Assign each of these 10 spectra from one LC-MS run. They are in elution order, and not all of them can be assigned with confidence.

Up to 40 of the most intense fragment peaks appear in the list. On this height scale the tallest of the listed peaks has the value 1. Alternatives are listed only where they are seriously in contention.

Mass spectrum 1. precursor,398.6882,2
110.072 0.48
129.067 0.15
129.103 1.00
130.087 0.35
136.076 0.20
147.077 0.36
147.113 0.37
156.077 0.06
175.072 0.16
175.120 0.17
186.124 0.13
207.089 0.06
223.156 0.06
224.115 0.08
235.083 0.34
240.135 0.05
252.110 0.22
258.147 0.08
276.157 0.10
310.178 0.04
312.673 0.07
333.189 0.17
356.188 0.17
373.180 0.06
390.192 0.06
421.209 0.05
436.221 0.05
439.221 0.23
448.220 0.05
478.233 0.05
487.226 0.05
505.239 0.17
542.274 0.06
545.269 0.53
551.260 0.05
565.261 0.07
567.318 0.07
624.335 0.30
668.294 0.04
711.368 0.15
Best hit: NHPDASR (moderate, 70%)
Fragment matches: y5 at 545.269, immonium H at 110.072, b2-NH3 at 235.083, b2 at 252.110, y1 at 175.120, y3 at 333.189, a2 at 224.115, y4 at 448.220

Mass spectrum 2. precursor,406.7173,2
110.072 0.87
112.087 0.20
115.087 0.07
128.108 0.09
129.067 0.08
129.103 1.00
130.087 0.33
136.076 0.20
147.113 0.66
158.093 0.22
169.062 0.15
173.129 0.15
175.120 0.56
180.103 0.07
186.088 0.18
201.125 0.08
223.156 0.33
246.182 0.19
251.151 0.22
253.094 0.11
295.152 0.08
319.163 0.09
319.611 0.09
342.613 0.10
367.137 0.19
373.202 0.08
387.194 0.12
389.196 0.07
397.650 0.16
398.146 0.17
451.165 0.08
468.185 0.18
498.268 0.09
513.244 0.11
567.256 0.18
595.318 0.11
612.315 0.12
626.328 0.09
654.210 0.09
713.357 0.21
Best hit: VTNHDVK (high, 90%)
Precursor mass error: +1.5 ppm
Explained intensity: 52%
Fragment matches: y1-H2O at 129.103, immonium H at 110.072, y1 at 147.113, y1-NH3 at 130.087, y6 at 713.357, NHD internal at 367.137, y2 at 246.182, TNHD internal at 468.185, b5 at 567.256, a2 at 173.129, y5 at 612.315, y4 at 498.268, b2 at 201.125

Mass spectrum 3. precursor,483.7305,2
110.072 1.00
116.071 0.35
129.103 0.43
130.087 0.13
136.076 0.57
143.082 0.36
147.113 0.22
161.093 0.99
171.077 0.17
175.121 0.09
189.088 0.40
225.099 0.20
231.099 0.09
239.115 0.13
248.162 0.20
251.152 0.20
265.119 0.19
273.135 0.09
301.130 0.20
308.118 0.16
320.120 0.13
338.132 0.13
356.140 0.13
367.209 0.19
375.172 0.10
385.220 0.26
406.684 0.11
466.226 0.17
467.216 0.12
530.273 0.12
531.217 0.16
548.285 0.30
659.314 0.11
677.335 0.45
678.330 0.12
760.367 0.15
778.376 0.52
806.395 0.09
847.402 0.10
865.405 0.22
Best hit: TSTEYHTK (very high, 99%)
Precursor mass error: +1.1 ppm
Explained intensity: 67%
Fragment matches: immonium H at 110.072, a2 at 161.093, immonium Y at 136.076, y6 at 778.376, y1-H2O at 129.103, b2 at 189.088, y4 at 548.285, y3 at 385.220, y1 at 147.113, y7 at 865.405, y2 at 248.162, YH internal at 301.130, y3-H2O at 367.209, b2-H2O at 171.077, y6-H2O at 760.367, HT internal at 239.115, y1-NH3 at 130.087, y4-H2O at 530.273, y5-H2O at 659.314, y7-H2O at 847.402, YH-CO internal at 273.135, TE internal at 231.099

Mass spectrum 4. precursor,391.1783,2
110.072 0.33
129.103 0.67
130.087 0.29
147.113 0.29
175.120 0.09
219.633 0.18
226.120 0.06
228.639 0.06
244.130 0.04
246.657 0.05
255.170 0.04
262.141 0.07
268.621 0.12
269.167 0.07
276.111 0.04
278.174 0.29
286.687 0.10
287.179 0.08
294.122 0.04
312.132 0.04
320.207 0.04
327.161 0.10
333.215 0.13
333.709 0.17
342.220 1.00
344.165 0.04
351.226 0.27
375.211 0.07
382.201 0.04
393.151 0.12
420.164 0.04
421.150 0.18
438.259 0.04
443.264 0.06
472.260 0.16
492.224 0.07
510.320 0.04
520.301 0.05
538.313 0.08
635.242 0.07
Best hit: [Gln->pyro-Glu]-QDGHVDK (low, 45%)
Fragment matches: y1-H2O at 129.103, immonium H at 110.072, y1 at 147.113, y1-NH3 at 130.087, b4 at 421.150, a4 at 393.151, y2 at 262.141, b6 at 635.242, y2-H2O at 244.130

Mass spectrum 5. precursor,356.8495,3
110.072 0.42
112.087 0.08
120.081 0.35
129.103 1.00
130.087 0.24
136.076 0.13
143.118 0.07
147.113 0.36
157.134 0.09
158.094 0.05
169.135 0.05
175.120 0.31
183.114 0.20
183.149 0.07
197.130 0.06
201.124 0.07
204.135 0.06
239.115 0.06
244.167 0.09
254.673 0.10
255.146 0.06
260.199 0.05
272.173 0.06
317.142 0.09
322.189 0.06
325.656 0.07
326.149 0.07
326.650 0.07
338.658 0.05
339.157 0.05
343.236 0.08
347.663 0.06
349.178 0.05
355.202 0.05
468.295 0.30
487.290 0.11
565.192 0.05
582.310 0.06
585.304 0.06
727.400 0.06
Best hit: no peptide assigned

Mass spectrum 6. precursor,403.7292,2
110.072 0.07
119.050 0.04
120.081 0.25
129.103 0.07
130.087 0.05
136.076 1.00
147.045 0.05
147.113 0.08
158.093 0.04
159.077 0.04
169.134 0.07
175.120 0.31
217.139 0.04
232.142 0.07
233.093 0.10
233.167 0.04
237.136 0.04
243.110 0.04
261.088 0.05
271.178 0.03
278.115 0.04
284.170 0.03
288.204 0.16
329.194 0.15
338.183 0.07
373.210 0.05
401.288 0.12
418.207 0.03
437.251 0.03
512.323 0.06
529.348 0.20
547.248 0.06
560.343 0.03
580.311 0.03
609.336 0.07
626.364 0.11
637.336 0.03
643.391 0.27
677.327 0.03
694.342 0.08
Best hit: YGGQIIR (high, 85%)
Precursor mass error: -1.0 ppm
Explained intensity: 58%
Fragment matches: immonium Y at 136.076, y1 at 175.120, y6 at 643.391, y4 at 529.348, y2 at 288.204, y3 at 401.288, y6-NH3 at 626.364, y4-NH3 at 512.323, b3 at 278.115, y1-NH3 at 158.093, GGQ internal at 243.110, y2-NH3 at 271.178

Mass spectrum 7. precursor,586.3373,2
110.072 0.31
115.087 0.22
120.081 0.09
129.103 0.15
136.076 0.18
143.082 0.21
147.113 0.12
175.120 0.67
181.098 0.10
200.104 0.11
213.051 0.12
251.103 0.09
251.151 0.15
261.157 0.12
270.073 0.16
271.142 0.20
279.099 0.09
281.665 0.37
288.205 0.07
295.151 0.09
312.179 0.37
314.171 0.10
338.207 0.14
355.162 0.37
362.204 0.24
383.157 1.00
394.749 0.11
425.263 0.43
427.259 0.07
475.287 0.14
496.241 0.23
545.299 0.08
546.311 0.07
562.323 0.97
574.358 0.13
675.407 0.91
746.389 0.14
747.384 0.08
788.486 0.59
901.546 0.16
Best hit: AAQLDVVLTNK (low, 50%) / AAQLDVVITNK (low, 50%)
Fragment matches for the leading candidate: y3 at 362.204, a2 at 115.087, b2 at 143.082, b3 at 271.142, y8 at 901.546, y1-H2O at 129.103, y4 at 475.287, y5 at 574.358, y2 at 261.157, y1 at 147.113

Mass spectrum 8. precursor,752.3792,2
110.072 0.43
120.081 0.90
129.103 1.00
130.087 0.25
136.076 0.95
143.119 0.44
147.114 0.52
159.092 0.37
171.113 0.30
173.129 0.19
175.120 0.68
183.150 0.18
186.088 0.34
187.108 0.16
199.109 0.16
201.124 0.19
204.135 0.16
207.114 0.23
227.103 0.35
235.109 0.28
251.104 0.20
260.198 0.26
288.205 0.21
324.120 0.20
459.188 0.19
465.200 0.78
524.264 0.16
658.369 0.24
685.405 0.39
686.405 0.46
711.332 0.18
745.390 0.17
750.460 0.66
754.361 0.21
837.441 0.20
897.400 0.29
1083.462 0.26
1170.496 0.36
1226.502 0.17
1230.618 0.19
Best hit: no reliable match

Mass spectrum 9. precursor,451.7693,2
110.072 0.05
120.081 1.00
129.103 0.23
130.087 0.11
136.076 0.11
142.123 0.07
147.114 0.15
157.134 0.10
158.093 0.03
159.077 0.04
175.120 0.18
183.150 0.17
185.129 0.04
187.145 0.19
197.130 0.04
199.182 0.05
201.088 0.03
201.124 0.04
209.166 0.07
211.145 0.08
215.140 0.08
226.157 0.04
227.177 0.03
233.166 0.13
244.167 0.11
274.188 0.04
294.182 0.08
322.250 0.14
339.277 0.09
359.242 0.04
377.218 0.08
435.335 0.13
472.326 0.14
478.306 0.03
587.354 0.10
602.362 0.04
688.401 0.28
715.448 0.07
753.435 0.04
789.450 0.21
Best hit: LTSEIAIR (high, 85%)
Precursor mass error: +0.8 ppm
Explained intensity: 26%
Fragment matches: y6 at 688.401, y7 at 789.450, a2 at 187.145, y1 at 175.120, y4 at 472.326, b2 at 215.140, b2-H2O at 197.130, y3 at 359.242, y1-NH3 at 158.093

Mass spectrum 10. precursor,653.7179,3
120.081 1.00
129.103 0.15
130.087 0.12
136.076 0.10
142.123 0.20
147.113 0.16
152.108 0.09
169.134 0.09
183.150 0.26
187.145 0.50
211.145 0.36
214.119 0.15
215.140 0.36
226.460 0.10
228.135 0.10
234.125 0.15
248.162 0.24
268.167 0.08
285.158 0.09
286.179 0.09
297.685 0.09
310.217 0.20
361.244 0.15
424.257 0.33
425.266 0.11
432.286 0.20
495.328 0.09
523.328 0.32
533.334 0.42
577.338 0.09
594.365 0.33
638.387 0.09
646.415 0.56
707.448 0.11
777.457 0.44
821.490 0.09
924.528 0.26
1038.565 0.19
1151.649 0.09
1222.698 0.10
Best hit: LTPLVNVALNFMLTALTK (very high, 99%)
Precursor mass error: +2.3 ppm
Explained intensity: 85%
Fragment matches: immonium F at 120.081, y6 at 646.415, a2 at 187.145, y7 at 777.457, y5 at 533.334, b2 at 215.140, PL internal at 211.145, PLVN internal at 424.257, PLVNVA internal at 594.365, PLVNV internal at 523.328, PL-CO internal at 183.150, y8 at 924.528, y2 at 248.162, y4 at 432.286, PLV internal at 310.217, y9 at 1038.565, y1 at 147.113, y3 at 361.244, VN internal at 214.119, y1-H2O at 129.103, y1-NH3 at 130.087, LN internal at 228.135, y11 at 1222.698, LTA internal at 286.179, NVA internal at 285.158, y10 at 1151.649, b6 at 638.387, LTA-H2O internal at 268.167

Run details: Digest: trypsin. How were the ions fragmented? By HCD.